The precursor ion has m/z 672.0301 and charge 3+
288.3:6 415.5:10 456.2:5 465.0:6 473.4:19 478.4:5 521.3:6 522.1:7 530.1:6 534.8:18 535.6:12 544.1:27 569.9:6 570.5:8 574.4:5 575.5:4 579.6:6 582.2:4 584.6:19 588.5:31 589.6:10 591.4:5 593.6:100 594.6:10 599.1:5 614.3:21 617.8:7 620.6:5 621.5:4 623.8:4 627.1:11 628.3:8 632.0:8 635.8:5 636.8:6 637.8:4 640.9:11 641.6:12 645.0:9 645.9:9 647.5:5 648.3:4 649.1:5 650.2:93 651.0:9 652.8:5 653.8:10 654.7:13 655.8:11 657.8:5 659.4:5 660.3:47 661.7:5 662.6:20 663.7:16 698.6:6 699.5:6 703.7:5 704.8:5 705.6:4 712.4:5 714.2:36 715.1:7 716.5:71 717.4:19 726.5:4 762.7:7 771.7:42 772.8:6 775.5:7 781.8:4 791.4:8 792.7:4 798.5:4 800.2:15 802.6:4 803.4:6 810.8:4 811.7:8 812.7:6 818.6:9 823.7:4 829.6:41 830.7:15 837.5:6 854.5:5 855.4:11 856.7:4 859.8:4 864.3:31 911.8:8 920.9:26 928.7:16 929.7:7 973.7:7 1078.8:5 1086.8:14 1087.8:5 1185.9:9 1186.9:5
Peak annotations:
mz,ion
288.3,y2 +LR
473.4,y4 +GQ
588.5,y5 +D
716.5,y6 +Q
829.6,y7 +L
415.5,y7^2
928.7,y8 +V
620.6,y11^2 +PTI
775.5,b7
973.7,b9 +PT
1086.8,b10 +I
544.1,b10^2
1185.9,b11 +V
593.6,b11^2
650.2,b12^2 +L
714.2,b13^2 +Q
771.7,b14^2 +D
800.2,b15^2 +G
864.3,b16^2 +Q
699.5,y6-NH3
811.7,y7-H2O
854.5,b8-H2O
584.6,b11-H2O^2
911.8,b17-H2O^2
920.9,b17^2 or y17-H2O^2
589.6,y5 M+1
717.4,y6 M+1
830.7,y7 M+1
1087.8,b10 M+1
1186.9,b11 M+1
Call: RPLSSM[+15.9949]SPTIVLQDGQLR
Confidence in the match: 99%
Chemical formula: C85H148N26O28S
Monoisotopic mass: 2013.0677 Da
Explained intensity: 57%
Measured neutral mass: 2013.068 Da
Order not fixed by the main ion series: R1-S7, P8-T9, L17-R18

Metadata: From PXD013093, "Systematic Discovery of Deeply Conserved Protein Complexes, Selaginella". The sample was obtained from Selaginella moellendorffii. Co-fractionation mass spectrometry of a native protein extract from the spike moss Selaginella moellendorffii to discover conserved protein complexes. One extract from green tissue was separated by size exclusion chromatography and by a triple-column ion exchange series, and each fraction was analysed by LC-MS/MS. The sample: run type: fraction series; material: green tissue; extract: native protein extract, size exclusion chromatography; fraction: SEC fraction 26. Proteolysis was carried out with trypsin. Measurements were performed with Orbitrap Fusion Lumos as the instrument. The fragment scans are low resolution (about ±0.5 m/z).